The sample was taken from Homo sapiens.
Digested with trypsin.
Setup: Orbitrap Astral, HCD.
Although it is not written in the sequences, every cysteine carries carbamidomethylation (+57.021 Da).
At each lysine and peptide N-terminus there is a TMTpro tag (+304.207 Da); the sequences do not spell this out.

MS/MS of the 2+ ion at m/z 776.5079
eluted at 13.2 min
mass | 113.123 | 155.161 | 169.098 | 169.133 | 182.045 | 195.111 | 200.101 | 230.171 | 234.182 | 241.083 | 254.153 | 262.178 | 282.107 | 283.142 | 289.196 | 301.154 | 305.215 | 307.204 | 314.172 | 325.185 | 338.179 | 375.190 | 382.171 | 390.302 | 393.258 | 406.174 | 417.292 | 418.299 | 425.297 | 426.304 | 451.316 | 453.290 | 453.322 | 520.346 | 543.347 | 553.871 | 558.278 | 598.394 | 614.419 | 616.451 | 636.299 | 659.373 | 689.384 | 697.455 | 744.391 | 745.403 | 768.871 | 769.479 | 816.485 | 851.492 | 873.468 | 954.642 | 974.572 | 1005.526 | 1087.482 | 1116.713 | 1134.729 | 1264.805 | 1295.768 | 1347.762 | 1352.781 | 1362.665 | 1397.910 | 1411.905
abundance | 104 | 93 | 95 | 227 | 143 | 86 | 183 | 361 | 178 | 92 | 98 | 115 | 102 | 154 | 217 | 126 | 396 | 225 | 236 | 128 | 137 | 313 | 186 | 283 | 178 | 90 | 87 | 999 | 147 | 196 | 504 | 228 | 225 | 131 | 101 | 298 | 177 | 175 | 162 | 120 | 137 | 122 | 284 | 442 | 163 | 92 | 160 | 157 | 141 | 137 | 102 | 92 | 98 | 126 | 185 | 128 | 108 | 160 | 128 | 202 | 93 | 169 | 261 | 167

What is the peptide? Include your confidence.
IPVQLVFK, fairly confident

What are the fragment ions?
305.22 -> tag ion; 325.19 -> internal-PVQ; 390.30 -> a1; 418.30 -> b1; 451.32 -> y1; 598.39 -> y2; 614.42 -> b3; 697.46 -> y3; 954.64 -> b6; 1134.73 -> y7